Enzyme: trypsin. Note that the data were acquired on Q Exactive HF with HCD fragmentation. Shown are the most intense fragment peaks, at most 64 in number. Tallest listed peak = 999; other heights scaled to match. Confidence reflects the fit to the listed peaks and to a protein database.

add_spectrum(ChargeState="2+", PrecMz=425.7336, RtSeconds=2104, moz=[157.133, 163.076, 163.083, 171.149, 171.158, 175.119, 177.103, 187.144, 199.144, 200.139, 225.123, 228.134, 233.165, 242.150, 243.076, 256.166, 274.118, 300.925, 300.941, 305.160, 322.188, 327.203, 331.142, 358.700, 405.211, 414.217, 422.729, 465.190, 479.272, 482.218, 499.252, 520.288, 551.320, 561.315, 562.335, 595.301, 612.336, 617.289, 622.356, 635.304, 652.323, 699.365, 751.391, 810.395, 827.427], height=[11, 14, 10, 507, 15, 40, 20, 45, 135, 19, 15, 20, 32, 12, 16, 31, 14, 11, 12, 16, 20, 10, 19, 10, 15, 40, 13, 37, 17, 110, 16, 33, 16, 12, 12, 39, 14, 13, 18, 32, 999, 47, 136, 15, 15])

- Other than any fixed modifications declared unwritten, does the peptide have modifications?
  Yes, the peptide has carbamidomethylation on C5.

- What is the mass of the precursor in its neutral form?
  Using (m/z − 1.00728) × 2, the mass is 849.453 Da.

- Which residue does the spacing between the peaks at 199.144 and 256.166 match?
  Delta = 57.022; match: glycine (G) (residue mass 57.021).

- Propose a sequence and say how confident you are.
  {"VVGIC(cam)FR": "confident, 99%"}

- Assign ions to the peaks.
  171.149  a2+
175.119  y1+
199.144  b2+
256.166  b3+
305.160  y2-NH3+
322.188  y2+
331.142  int GIC(cam)
465.190  y3-NH3+
482.218  y3+
595.301  y4+
652.323  y5+
751.391  y6+

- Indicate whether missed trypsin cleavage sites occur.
  No missed cleavages.